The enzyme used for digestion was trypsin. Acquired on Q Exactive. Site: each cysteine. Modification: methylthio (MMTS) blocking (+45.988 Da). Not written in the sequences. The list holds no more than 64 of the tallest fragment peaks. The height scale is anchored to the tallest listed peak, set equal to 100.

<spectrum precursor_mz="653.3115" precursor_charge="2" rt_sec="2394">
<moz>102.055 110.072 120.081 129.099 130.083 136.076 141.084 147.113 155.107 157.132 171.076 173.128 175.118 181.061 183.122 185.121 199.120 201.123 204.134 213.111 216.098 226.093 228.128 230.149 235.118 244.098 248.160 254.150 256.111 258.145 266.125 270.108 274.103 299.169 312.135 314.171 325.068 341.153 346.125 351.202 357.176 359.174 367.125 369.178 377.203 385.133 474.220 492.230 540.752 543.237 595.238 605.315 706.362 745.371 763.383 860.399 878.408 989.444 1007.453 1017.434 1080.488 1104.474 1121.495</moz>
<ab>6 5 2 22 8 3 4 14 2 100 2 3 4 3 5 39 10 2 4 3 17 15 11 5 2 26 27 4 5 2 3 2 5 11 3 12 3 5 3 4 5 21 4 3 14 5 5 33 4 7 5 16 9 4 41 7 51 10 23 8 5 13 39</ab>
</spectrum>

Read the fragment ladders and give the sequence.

For the precursor at m/z 653.3115 in charge state 2+, the neutral mass is 1304.608 Da.

y ladder, read from the C-terminal end, beginning with water plus a proton (19.018):
y1 147.113: +128.095 = K
y2 248.160: +101.047 = T
y3 377.203: +129.043 = E
y4 492.230: +115.027 = D
y5 605.315: +113.085 = L/I
y6 706.362: +101.047 = T
y7 763.383: +57.021 = G
y8 878.408: +115.025 = D
y9 1007.453: +129.045 = E
y10 1121.495: +114.042 = N
Last y ion to whole peptide (MH+): 184.12 = a gap consistent with A + L/I

b series read N-terminus first; origin at a proton (1.007):
b 299.169: +298.162 = a gap (residues unknown)
b 543.237: +244.068 = a gap consistent with D + E

Sequence with mass gaps: [184.12]NEDGTLDETK. I and L are not distinguished.

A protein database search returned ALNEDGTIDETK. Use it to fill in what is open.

AL weighs 184.121, for the gap of 184.12.
Calculated mass 1304.610 Da; observed 1304.608 Da.

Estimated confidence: almost certain, 99%
Peak labels: y1+ 147.113 | y2+ 248.160 | y3+ 377.203 | y4+ 492.230 | y5+ 605.315 | y6+ 706.362 | y7+ 763.383 | y8+ 878.408 | y9+ 1007.453 | y10+ 1121.495 | b3+ 299.169 | b5+ 543.237 | y2-H2O+ 230.149 | y4-H2O+ 474.220 | y7-H2O+ 745.371 | y8-H2O+ 860.399 | y9-H2O+ 989.444 | y10-NH3+ 1104.474 | a2+ 157.132 | int. DGT 274.103 | int. DET 346.125 | int. LNE 357.176 | Imm-E 102.055